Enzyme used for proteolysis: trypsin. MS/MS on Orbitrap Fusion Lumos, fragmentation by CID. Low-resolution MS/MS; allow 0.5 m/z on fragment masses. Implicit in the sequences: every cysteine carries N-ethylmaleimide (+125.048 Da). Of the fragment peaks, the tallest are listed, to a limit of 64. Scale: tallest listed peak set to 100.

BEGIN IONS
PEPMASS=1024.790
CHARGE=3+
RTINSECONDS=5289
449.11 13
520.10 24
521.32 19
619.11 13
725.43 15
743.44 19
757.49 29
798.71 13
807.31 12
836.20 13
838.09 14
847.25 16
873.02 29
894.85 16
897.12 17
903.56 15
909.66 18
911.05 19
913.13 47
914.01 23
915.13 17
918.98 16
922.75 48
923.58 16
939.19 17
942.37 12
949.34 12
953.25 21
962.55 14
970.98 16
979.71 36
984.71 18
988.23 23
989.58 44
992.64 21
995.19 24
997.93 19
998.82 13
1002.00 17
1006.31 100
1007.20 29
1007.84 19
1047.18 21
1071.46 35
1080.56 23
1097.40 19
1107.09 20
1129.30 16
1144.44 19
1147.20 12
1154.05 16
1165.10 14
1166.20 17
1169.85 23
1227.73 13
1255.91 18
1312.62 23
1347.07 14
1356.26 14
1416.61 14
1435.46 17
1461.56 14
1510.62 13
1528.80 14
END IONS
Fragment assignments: 449.11 [y5] | 619.11 [y7] | 807.31 [b15-18(2+) or y16(2+)] | 913.13 [y9] | 914.01 [y9+i] | 988.23 [b18(2+)] | 1071.46 [b20-18(2+)] | 1080.56 [b20(2+) or y11-17] | 1097.40 [y11] | 1154.05 [b21(2+)] | 1227.73 [b22(2+)] | 1255.91 [b23(2+)] | 1312.62 [y13 or b24(2+)] | 1347.07 [b25-18(2+)] | 1356.26 [b25(2+)] | 1435.46 [b27(2+)]
Best match: GIASM(ox)HCSANTDMNGENTAIFFGLSGTGK (80%) / GIASMHCSANTDM(ox)NGENTAIFFGLSGTGK (10%)
The peaks do not settle the modification site.